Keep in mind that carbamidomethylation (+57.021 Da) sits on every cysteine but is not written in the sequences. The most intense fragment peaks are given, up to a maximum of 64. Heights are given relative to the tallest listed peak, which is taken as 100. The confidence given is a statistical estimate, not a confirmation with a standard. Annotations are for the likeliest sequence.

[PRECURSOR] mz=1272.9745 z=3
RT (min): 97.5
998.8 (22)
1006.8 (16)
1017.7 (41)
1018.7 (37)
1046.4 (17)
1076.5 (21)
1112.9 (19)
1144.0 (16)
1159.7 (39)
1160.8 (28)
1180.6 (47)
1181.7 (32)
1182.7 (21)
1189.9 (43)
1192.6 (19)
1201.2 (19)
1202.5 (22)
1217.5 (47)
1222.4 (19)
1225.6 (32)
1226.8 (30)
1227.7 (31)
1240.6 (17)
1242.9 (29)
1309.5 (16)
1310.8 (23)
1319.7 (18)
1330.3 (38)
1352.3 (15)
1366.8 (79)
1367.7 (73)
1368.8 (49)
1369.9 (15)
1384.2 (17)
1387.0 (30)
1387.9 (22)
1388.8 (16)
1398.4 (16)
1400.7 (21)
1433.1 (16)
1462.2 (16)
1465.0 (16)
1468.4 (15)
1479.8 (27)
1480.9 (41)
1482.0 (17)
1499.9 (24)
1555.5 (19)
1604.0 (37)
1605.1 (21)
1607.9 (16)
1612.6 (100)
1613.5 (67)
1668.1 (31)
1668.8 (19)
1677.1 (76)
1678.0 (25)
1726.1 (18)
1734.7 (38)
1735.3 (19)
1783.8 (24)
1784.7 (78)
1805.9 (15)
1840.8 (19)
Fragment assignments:
- y9, 1017.7
- y10, 1180.6
- y12, 1366.8
- y13, 1479.8
- y14, 1607.9
- y17++, 1006.8
- y25++, 1499.9
- y27++, 1612.6
- y28++, 1677.1
- y29++, 1734.7
- y30++, 1783.8
- y30+++, 1189.9
- y31++, 1840.8
- y31+++, 1227.7
- b9, 1046.4
- b10, 1159.7
- b15, 1805.9
- b23++, 1400.7
- b10 isotope, 1160.8
- y10 isotope, 1181.7
- y12 isotope, 1367.7
Putative IDs:
  HLVDEPQNLIKQN(deam)CDQFEKLGEYGFQNALIVR | low
  HLVDEPQNLIKQ(deam)NCDQFEKLGEYGFQNALIVR | low
  HLVDEPQNLIKQNCDQ(deam)FEKLGEYGFQNALIVR | very low

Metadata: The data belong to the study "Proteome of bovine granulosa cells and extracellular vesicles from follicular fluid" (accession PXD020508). Taxonomy: Bos taurus. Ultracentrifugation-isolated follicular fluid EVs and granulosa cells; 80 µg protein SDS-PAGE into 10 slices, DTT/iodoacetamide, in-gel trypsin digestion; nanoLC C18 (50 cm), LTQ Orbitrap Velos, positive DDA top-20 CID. Experimental condition: material: granulosa cells; setting: small antral follicles 3-6 mm; extract: SDS-PAGE 10 bands, in-gel trypsin digest. Digestion protease: trypsin. The mass spectrometer used for acquisition was LTQ Orbitrap Velos. Fragment masses are of low resolution, good to about 0.5 m/z.